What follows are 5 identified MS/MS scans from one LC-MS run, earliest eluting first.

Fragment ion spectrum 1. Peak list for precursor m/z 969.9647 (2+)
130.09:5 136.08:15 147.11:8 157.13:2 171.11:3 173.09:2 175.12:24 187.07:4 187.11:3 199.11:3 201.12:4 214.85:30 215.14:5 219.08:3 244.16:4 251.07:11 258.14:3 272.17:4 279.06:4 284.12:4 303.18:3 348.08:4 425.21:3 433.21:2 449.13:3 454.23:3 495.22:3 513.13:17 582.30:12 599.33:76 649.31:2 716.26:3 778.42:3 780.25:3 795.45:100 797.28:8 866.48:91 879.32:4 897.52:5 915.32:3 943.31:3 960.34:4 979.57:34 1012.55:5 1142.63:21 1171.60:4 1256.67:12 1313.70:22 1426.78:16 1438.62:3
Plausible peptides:
  M(diox)SDM(ox)LGNYIAPVPAQQR, fairly confident
Precursor error: +8.9 ppm; Neutral mass: 1937.915 Da
Labelled peaks:
- 136.08: imm(Y)
- 171.11: internal LG
- 175.12: y1
- 251.07: b2
- 303.18: y2
- 348.08: b3-H2O
- 425.21: internal PAQQ
- 449.13: b4-CH4SO
- 513.13: b4
- 582.30: y5-NH3
- 599.33: y5
- 778.42: y7-NH3
- 780.25: b7-NH3
- 795.45: y7
- 797.28: b7
- 866.48: y8
- 943.31: b8-NH3
- 960.34: b8
- 979.57: y9
- 1142.63: y10
- 1256.67: y11
- 1313.70: y12
- 1426.78: y13

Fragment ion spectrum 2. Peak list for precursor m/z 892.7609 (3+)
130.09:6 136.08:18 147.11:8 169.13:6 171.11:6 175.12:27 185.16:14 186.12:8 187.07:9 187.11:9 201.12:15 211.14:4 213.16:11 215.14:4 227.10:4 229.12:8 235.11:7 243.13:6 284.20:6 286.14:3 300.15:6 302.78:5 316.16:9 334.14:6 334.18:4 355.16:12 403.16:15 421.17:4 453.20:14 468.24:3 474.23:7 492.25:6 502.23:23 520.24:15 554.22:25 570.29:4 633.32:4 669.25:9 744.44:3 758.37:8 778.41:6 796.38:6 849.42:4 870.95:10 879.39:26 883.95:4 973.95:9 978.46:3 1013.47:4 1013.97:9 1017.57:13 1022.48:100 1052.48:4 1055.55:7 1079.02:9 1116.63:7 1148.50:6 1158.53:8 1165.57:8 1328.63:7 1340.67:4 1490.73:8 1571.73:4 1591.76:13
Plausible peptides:
  ADFSVIPPEEPATSEKVPIDSEM(diox)R, fairly confident
Precursor error: -1.0 ppm; Neutral mass: 2675.261 Da
Labelled peaks:
- 175.12: y1
- 185.16: internal VI-CO
- 187.07: b2
- 187.11: internal SV
- 201.12: internal ID-CO
- 211.14: internal IP
- 213.16: internal VI
- 227.10: internal PE
- 229.12: internal ID
- 235.11: internal FS
- 316.16: internal FSV-H2O
- 334.14: b3
- 334.18: internal FSV
- 403.16: b4-H2O
- 421.17: b4
- 453.20: internal PPEE
- 492.25: a5
- 502.23: b5-H2O
- 520.24: b5
- 554.22: y4
- 633.32: b6
- 669.25: y5
- 796.38: y14²⁺
- 879.39: y7
- 973.95: y17²⁺
- 978.46: y8
- 1013.47: y18-H2O²⁺
- 1013.97: y18-NH3²⁺
- 1022.48: y18²⁺
- 1079.02: y19²⁺
- 1591.76: y14

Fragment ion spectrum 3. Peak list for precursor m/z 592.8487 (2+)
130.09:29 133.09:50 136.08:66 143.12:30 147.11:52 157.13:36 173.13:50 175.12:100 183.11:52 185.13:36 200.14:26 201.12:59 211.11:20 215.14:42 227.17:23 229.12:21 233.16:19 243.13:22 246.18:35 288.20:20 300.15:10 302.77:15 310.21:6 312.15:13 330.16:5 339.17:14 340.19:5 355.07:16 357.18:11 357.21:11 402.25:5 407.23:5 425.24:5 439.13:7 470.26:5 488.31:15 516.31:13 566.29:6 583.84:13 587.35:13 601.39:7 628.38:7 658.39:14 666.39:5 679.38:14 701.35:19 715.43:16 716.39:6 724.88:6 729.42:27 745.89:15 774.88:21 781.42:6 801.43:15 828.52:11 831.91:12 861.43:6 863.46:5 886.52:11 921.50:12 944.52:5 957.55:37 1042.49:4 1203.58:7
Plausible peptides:
  Q(deam)VQLNILEVK, fairly confident
  QVQ(deam)LNILEVK, doubtful
Same sequence; the site is what is uncertain.
Precursor error: +1.4 ppm; Neutral mass: 1183.683 Da
Labelled peaks for the leading candidate:
- 130.09: y1-NH3
- 147.11: y1
- 201.12: a2
- 211.11: b2-H2O
- 229.12: b2
- 246.18: y2
- 339.17: b3-H2O
- 357.18: b3
- 357.21: y3-H2O
- 470.26: b4
- 488.31: y4
- 566.29: b5-H2O
- 583.84: prec-H2O²⁺
- 601.39: y5
- 679.38: b6-H2O
- 715.43: y6
- 828.52: y7
- 921.50: b8-H2O

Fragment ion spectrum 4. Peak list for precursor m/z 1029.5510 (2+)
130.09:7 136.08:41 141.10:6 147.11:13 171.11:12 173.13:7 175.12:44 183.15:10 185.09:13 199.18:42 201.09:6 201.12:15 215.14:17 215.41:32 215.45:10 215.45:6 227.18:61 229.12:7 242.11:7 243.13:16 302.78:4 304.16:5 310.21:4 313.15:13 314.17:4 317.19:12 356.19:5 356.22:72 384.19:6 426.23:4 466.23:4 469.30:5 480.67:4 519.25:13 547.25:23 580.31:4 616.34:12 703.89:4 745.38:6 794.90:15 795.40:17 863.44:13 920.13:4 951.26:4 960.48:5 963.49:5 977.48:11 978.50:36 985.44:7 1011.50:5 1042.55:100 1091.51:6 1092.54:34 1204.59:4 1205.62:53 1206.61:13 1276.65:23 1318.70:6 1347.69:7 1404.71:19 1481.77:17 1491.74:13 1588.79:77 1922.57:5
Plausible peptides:
  IIELPSGAAYPTVEAIDAAR selected as M+1, confident
Neutral mass: 2057.087 Da (M+1 peak)
Labelled peaks:
- 136.08: imm(Y)
- 173.13: internal TV-CO
- 175.12: y1
- 185.09: internal PS
- 199.18: a2
- 201.09: internal EA
- 201.12: internal TV
- 215.14: internal IE-CO
- 227.18: b2
- 229.12: internal VE
- 242.11: internal PSG
- 243.13: internal IE
- 313.15: internal PSGA
- 314.17: internal EAI
- 317.19: y3
- 356.22: b3
- 384.19: internal PSGAA
- 469.30: b4
- 547.25: internal PSGAAY
- 616.34: y6
- 745.38: y7
- 794.90: y16²⁺
- 795.40: y16²⁺ isotope
- 1042.55: y10
- 1205.62: y11
- 1276.65: y12
- 1347.69: y13
- 1404.71: y14
- 1491.74: y15
- 1588.79: y16

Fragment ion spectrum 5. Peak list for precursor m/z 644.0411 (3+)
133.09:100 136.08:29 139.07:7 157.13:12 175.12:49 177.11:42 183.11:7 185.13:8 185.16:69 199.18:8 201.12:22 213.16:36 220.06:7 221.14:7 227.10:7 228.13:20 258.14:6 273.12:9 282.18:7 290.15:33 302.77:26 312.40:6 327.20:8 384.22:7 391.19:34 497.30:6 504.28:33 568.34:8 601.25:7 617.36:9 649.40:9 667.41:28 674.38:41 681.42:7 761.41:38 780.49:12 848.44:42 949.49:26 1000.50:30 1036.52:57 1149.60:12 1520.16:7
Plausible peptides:
  VLGGLGVAILSTSSGLLTDR selected as M+1, confident
Neutral mass: 1929.101 Da (M+1 peak)
Labelled peaks:
- 157.13: internal AI-CO
- 175.12: y1
- 183.11: internal LS-H2O
- 185.13: internal AI
- 185.16: a2
- 201.12: internal LS
- 213.16: b2
- 228.13: internal LGG
- 258.14: internal SGL
- 273.12: y2-NH3
- 290.15: y2
- 327.20: b4
- 391.19: y3
- 497.30: b6
- 504.28: y4
- 617.36: y5
- 649.40: b8-H2O
- 667.41: b8
- 674.38: y6
- 761.41: y7
- 780.49: b9
- 848.44: y8
- 949.49: y9
- 1036.52: y10
- 1149.60: y11

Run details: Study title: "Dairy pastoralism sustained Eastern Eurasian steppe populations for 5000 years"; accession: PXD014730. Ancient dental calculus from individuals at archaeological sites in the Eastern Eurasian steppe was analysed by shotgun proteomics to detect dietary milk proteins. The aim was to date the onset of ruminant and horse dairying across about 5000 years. Recorded for this sample: organism: Homo sapiens (ancient); material: dental calculus; extract: demineralized, SP3 protein extraction. The peptides come from proteins digested with trypsin. Run on Q Exactive.